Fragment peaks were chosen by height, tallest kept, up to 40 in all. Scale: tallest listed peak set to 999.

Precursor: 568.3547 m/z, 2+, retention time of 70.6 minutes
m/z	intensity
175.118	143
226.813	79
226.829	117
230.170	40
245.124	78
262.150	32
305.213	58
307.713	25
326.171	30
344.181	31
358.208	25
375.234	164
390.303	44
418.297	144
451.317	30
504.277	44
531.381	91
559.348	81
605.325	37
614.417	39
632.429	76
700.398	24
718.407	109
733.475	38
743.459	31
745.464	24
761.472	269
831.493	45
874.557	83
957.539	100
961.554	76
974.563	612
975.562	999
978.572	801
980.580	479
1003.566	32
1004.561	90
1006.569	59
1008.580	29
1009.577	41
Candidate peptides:
* (tmtpro)-LLTELSR (0.95)
Mods: a TMTpro tag on the N-terminus; Formula: C44[13C]7H91N11[15N]2O15; Monoisotopic mass: 1134.6933 Da; Cleavages seen: 6 of 6
Ions assigned:
  175.118 y1
  245.124 y2-NH3
  262.150 y2
  305.213 intact tag
  326.171 int. LTE-H2O
  344.181 int. LTE
  358.208 y3-NH3
  375.234 y3
  390.303 a1
  418.297 b1
  504.277 y4
  531.381 b2
  559.348 p-H2O++
  605.325 y5
  614.417 b3-H2O
  632.429 b3
  700.398 y6-H2O
  718.407 y6
  733.475 a4
  743.459 b4-H2O
  761.472 b4
  874.557 b5

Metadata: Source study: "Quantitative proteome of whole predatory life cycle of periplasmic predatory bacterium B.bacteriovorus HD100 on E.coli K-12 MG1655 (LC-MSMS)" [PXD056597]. Biological source: Bdellovibrio bacteriovorus HD100. Experimental condition: strain: HD100 and K-12 MG1655; material: cell pellet; genotype: wild type; medium: Ca/HEPES buffer. Digestion was done with trypsin. Instrument for these spectra: Orbitrap Fusion Lumos.